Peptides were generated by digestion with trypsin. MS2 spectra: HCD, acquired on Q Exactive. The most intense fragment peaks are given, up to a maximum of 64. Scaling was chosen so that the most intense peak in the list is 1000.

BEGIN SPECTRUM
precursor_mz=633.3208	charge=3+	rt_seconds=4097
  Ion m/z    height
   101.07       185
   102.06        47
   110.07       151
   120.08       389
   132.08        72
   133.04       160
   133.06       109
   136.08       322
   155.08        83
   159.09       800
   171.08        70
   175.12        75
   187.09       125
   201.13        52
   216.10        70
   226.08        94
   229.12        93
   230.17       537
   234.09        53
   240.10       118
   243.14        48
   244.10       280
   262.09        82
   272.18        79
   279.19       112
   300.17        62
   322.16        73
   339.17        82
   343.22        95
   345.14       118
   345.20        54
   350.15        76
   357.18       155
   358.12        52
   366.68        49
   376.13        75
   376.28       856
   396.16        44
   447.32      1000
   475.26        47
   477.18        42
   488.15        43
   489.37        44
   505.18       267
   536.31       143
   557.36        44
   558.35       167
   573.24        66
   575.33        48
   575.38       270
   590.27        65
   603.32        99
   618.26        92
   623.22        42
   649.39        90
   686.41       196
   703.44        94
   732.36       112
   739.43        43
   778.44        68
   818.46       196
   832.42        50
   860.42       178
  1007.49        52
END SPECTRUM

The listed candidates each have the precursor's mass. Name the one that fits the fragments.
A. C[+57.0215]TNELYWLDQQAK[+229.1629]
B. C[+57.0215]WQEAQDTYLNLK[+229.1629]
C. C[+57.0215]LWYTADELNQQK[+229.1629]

C[+57.0215]TNELYWLDQQAK[+229.1629], labeled A. The b and y ions that match come to 9 for A, 2 for B and 1 for C.

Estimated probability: 99%
Identified fragments: 101.07 is imm Q | 102.06 is imm E | 133.04 is a1 | 136.08 is imm Y | 159.09 is imm W | 201.13 is internal LD-CO | 216.10 is internal TN | 226.08 is internal NE-H2O | 229.12 is internal LD | 230.17 is tag ion | 234.09 is a2 | 243.14 is internal EL | 244.10 is internal NE | 262.09 is b2 | 272.18 is internal WL-CO | 300.17 is internal WL | 322.16 is internal YW-CO | 339.17 is internal NEL-H2O | 345.14 is internal TNE | 350.15 is internal YW | 357.18 is internal NEL | 358.12 is b3-H2O | 376.13 is b3 | 376.28 is y1 | 447.32 is y2 | 477.18 is a4 | 488.15 is b4-NH3 | 505.18 is b4 | 557.36 is y3-H2O | 558.35 is y3-NH3 | 575.38 is y3 | 590.27 is a5 | 618.26 is b5 | 686.41 is y4-NH3 | 703.44 is y4 | 818.46 is y5